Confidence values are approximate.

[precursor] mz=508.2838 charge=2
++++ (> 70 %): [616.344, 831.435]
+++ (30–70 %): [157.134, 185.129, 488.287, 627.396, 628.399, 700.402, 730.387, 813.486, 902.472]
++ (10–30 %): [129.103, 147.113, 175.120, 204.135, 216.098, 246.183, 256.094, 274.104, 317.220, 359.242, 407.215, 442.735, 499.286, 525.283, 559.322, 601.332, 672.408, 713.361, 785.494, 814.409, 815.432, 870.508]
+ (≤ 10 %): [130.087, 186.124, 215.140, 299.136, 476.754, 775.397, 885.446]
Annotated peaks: y8 = 831.44; y6 = 616.34; y7 = 730.39; b2 = 185.13; a2 = 157.13; y9 = 902.47; y4 = 488.29; y9-H2O^2+ = 442.74; y5 = 559.32; y3 = 359.24; y1 = 175.12; y8-NH3 = 814.41; y7-NH3 = 713.36; y8-H2O^2+ = 407.22; int(TN) = 216.10; y9-NH3 = 885.45
Proposed sequence: LATNGAEALR 0.99
Mods: none; Formula: C42H74N14O15; Error: +7.1 ppm; Explained intensity: 55%; Cleavages seen: 8 of 9; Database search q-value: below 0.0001; From protein: Response regulator/sensory box/HDIG domain protein (DVU_2933, Q727C2); Taxon: Nitratidesulfovibrio vulgaris

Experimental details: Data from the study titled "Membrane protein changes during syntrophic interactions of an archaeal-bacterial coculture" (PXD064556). Species listed for the study: Nitratidesulfovibrio vulgaris str. Hildenborough and Methanococcus maripaludis S2. Experimental condition: material: whole cells; medium: CCMA medium, anaerobic, 37 °C; time: stationary phase. The digesting enzyme was trypsin. Instrument used: Orbitrap Exploris 480. Fragmentation used: HCD.